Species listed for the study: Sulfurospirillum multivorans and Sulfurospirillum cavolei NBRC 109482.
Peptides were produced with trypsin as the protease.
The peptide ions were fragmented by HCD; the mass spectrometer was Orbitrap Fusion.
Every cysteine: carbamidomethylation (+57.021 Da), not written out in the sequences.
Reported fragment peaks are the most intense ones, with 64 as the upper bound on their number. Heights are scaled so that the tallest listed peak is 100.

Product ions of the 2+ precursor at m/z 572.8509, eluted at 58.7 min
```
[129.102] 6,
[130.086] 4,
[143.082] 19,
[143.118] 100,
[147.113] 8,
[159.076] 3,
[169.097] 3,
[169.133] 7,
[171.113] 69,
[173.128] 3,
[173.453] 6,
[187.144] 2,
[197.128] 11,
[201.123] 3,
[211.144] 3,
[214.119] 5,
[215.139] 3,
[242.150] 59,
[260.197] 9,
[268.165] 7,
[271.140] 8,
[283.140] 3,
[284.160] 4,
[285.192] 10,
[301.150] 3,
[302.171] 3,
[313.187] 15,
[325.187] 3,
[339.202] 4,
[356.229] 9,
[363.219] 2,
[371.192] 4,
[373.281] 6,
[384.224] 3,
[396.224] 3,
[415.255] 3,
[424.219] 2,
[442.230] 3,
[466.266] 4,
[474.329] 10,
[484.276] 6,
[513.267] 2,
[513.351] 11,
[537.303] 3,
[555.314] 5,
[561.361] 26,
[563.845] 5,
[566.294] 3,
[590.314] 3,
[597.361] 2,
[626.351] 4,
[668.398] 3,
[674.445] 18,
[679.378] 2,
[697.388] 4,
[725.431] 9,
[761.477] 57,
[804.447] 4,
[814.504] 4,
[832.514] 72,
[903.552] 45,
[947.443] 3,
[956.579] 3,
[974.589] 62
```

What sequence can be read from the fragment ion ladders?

The precursor appears at m/z 572.8509 with charge 2+; its neutral mass is 1143.687 Da.

y-ion ladder, read starting at the C-terminus, from H2O plus a proton (19.018):
y1 147.113: +128.095 = K
y2 260.197: +113.084 = L/I
y3 373.281: +113.084 = L/I
y4 474.329: +101.048 = T
y5 561.361: +87.032 = S
y6 674.445: +113.084 = L/I
y7 761.477: +87.032 = S
y8 832.514: +71.037 = A
y9 903.552: +71.038 = A
y10 974.589: +71.037 = A
Between the last y ion and the whole peptide (MH+): 170.11 = possibly A + V, or G + L/I

The b ladder begins at 1.007 (a proton) and is read from the N-terminus:
b2 171.113: +170.106 = possibly A + V, or G + L/I
b3 242.150: +71.037 = A
b4 313.187: +71.037 = A
b5 384.224: +71.037 = A

The steps fix [170.106]AAASLSTLLK, where a mass stands for residues that they leave open. L is written for L/I.

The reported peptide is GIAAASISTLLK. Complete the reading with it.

GI weighs 170.106, for the gap of 170.106.
Calculated mass 1143.686 Da; observed 1143.687 Da.

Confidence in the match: 99%
What each peak is: y1-H2O = 129.102, y1-NH3 = 130.086, AA internal = 143.082, a2 = 143.118, y1 = 147.113, AS internal = 159.076, b2 = 171.113, SI-CO internal = 173.128, TL-CO internal = 187.144, TL-H2O internal = 197.128, SI internal = 201.123, AAA internal = 214.119, TL internal = 215.139, b3 = 242.150, y2 = 260.197, IST-H2O internal = 284.160, a4 = 285.192, AAAS internal = 301.150, IST internal = 302.171, b4 = 313.187, a5 = 356.229, y3 = 373.281, b5 = 384.224, ISTL internal = 415.255, y4 = 474.329, y5 = 561.361, prec-H2O++ = 563.845, y6 = 674.445, y7 = 761.477, y8-H2O = 814.504, y8 = 832.514, y9 = 903.552, y10-H2O = 956.579, y10 = 974.589